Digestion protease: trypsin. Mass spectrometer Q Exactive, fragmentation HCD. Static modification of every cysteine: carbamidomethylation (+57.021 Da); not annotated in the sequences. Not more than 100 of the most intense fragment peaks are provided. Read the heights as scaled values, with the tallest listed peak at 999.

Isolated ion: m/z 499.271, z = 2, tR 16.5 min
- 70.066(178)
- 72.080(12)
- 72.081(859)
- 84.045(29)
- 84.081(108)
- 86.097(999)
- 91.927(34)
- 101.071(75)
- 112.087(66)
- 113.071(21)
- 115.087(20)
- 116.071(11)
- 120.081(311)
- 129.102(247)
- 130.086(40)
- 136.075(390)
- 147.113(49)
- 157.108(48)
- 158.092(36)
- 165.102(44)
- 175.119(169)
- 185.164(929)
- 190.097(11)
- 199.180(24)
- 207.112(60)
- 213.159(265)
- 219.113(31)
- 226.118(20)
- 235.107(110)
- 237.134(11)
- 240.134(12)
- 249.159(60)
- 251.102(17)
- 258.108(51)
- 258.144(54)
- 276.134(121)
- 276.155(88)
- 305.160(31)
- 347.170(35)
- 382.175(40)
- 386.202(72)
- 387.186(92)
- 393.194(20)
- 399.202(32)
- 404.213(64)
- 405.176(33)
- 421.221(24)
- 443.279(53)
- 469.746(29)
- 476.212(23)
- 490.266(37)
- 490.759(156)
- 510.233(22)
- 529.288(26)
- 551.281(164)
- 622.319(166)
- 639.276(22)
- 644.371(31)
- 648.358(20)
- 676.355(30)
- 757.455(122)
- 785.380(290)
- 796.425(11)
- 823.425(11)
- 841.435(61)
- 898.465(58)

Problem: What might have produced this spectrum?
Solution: VLYAFQEK
Confidence in the match: very high

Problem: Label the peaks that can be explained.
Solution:
imm V: 72.081
imm E-H2O: 84.045
imm K-NH3: 84.081
imm L/I: 86.097
imm Q: 101.071
imm F: 120.081
y1-H2O: 129.102
y1-NH3: 130.086
imm Y: 136.075
y1: 147.113
a2: 185.164
YA-CO internal: 207.112
b2: 213.159
AF internal: 219.113
YA internal: 235.107
QE internal: 258.108
y2-H2O: 258.144
FQ internal: 276.134
y2: 276.155
AFQ internal: 347.170
YAF internal: 382.175
y3-H2O: 386.202
y3-NH3: 387.186
y6++: 393.194
y3: 404.213
FQE internal: 405.176
AFQE internal: 476.212
parent-H2O++: 490.266
parent-NH3++: 490.759
YAFQ internal: 510.233
y4: 551.281
y5: 622.319
y6: 785.380
y7: 898.465

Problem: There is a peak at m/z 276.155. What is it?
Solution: Assignment for m/z 276.155: y2, i.e. the last 2 residues (EK), charge 1+.

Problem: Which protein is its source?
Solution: Bifunctional protein GlmU (glmU, A3DIP9, Acetivibrio thermocellus), residues 68 to 75.

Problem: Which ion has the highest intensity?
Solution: The peak at m/z 86.097 is assigned to imm L/I, which represents the immonium ion of leucine or isoleucine.

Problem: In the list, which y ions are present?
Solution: y1, y2, y3, y4, y5, y6 and y7.